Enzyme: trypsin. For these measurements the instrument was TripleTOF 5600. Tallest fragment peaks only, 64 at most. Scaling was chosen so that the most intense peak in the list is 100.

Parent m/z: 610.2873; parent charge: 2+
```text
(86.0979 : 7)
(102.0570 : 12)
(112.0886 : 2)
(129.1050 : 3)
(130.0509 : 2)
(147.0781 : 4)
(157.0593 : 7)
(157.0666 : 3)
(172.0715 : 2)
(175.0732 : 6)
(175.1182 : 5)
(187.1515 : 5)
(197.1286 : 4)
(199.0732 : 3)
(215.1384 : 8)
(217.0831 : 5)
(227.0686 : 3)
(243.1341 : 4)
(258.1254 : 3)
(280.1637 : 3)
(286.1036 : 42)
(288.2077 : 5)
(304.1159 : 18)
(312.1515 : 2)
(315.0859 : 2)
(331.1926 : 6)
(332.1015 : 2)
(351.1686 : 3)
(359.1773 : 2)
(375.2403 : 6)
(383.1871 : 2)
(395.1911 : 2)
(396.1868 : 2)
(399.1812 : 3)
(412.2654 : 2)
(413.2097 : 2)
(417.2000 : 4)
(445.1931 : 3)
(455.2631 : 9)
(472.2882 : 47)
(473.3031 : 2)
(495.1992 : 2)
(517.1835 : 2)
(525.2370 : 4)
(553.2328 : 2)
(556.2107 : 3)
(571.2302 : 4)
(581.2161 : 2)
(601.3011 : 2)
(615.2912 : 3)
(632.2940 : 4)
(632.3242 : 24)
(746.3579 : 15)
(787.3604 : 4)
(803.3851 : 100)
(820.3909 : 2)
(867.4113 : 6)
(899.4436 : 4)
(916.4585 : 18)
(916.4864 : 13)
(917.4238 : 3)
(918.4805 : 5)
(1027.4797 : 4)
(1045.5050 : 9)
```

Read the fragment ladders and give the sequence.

At charge 2+, a precursor m/z of 610.2873 gives a neutral mass of 1218.560 Da.

From the C-terminus, the y series, with water plus one proton (19.018) as its origin:
y1 175.1182: +156.1004 = R
y2 288.2077: +113.0895 = L/I
y3 375.2403: +87.0326 = S
y4 472.2882: +97.0479 = P
y5 632.3242: +160.0360 = C(+57.02)
y6 746.3579: +114.0337 = N
y7 803.3851: +57.0272 = G
y8 916.4585: +113.0734 = L/I
y9 1045.5050: +129.0465 = E
From the final y ion to the whole peptide (MH+): 174.06 = possibly S + S

b series, N-terminal end first, starting from the mass of a proton (1.007):
b2 175.0732: +174.0659 = possibly S + S
b3 304.1159: +129.0427 = E
b4 417.2000: +113.0841 = L/I

Reading, N- to C-terminus: <gap 174.0659>ELGNC[Carbamidomethyl]PSLR (unresolved stretches are given as masses). Read L as L or I.

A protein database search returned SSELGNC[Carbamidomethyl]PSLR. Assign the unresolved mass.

174.0659: SS, 174.064 by calculation
Its calculated mass is 1218.566 Da, and the precursor gives 1218.560.

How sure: confident, 99%
Peak assignments: 175.1182 [y1], 288.2077 [y2], 375.2403 [y3], 472.2882 [y4], 632.3242 [y5], 746.3579 [y6], 803.3851 [y7], 916.4585 [y8], 1045.5050 [y9], 175.0732 [b2], 304.1159 [b3], 417.2000 [b4], 455.2631 [y4-NH3], 615.2912 [y5-NH3], 899.4436 [y8-NH3], 1027.4797 [y9-H2O], 157.0593 [b2-H2O], 286.1036 [b3-H2O], 399.1812 [b4-H2O], 571.2302 [b6-NH3], 147.0781 [a2], 172.0715 [internal-GN], 199.0732 [internal-SE-H2O], 215.1384 [internal-EL-CO], 217.0831 [internal-SE], 243.1341 [internal-EL], 332.1015 [internal-GNC[Carbamidomethyl]], 86.0979 [immonium L/I], 102.0570 [immonium E], 112.0886 [immonium R-NH3]